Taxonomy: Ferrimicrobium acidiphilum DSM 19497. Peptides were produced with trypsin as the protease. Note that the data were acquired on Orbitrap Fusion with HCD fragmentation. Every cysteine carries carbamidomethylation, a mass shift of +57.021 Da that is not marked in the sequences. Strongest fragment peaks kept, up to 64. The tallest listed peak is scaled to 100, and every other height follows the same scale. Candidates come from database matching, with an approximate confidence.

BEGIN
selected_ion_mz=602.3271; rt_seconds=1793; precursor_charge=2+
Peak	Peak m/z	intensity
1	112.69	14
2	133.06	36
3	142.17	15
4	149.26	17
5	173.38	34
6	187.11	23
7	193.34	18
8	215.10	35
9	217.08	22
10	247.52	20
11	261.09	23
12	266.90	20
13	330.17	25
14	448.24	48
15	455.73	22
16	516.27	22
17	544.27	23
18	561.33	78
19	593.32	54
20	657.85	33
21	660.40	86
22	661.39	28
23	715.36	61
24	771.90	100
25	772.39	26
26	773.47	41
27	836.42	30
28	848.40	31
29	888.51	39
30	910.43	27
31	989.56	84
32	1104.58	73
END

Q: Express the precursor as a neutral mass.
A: Result 1202.640 Da; calc: (m/z − 1.00728) × 2.

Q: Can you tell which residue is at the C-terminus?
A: K, that is, lysine.

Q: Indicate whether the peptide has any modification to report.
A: No, none to report.

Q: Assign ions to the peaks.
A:
m/z 448.24: y4
m/z 561.33: y5
m/z 660.40: y6
m/z 773.47: y7
m/z 888.51: y8
m/z 989.56: y9
m/z 1104.58: y10
m/z 215.10: b2
m/z 544.27: b5
m/z 187.11: a2
m/z 516.27: a5
m/z 593.32: precursor-H2O++
m/z 217.08: internal DT
m/z 330.17: internal TDL

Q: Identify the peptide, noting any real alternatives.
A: VDTDLVIAETK, probability 0.99

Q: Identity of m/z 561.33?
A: The m/z 561.33 peak is y5, meaning the last 5 residues (IAETK), charge 1+.